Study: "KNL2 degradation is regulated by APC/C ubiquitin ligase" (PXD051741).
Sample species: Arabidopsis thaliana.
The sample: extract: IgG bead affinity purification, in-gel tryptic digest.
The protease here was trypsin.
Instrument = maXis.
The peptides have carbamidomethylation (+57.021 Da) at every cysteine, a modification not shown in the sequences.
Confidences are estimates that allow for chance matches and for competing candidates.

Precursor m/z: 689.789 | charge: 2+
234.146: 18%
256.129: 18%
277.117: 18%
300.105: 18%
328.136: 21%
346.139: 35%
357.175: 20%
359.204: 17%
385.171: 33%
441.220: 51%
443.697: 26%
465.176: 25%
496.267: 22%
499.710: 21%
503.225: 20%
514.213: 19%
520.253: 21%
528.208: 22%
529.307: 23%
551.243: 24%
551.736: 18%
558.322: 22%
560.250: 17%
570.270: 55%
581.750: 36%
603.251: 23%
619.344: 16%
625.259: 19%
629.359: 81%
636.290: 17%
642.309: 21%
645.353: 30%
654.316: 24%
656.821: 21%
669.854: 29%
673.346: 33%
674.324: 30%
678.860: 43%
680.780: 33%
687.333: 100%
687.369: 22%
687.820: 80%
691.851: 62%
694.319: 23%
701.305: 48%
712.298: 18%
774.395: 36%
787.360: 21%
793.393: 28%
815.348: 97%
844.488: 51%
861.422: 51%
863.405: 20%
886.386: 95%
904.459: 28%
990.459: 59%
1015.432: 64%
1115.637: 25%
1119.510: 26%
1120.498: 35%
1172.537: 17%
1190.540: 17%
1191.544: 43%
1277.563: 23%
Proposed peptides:
1) ESFEANMEHER	firm, 99%
Chemical formula: C56H83N17O22S; Calculated mass: 1377.5619 Da; Intensity explained: 27%; Measured neutral mass: 1377.563 Da; Order taken from the database: H9-R11
Identified fragments:
346.139	b3-H2O
441.220	y3
443.697	y7^2
499.710	y8-NH3^2
570.270	y4
581.750	y9^2
625.259	y10^2
680.780	precursor-H2O^2
701.305	y5
815.348	y6
886.386	y7
1015.432	y8